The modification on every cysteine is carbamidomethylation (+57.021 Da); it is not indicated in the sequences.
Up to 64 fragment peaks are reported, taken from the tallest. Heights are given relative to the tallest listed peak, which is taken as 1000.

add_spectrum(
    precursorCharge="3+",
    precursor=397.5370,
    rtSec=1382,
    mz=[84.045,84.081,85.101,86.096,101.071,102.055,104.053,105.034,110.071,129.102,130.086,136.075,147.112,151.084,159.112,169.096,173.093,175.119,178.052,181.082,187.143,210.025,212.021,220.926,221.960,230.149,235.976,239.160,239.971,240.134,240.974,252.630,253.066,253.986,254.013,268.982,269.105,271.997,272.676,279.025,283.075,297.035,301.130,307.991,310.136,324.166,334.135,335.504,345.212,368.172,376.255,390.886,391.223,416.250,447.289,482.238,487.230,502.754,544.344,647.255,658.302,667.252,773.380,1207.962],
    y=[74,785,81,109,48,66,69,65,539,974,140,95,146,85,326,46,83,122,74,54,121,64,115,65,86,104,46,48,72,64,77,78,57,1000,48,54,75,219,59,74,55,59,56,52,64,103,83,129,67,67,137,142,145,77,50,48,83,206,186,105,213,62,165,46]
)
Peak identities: 84.08 [imm K-17], 110.07 [imm H], 129.10 [y1-18], 130.09 [y1-17], 136.08 [imm Y], 147.11 [y1], 159.11 [a2], 169.10 [b2-18], 272.68 [y5^2], 324.17 [b3], 335.50 [y8^3], 376.26 [y3], 447.29 [y4], 487.23 [b4], 502.75 [y8^2], 544.34 [y5], 647.26 [b5]
First choice: SVHYCPATKK (prob. 99%)
Elemental formula: C52H83N15O15S
Monoisotopic mass: 1189.5914 Da
Mass error: -1.9 ppm
Explained intensity: 46%
Bonds covered: 7 of 9
Neutral mass: 1189.589 Da
Stretches of unproven order: S1-V2, T8-K9

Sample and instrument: The study covers Homo sapiens and Mus musculus. The protease here was trypsin. Run on Q Exactive.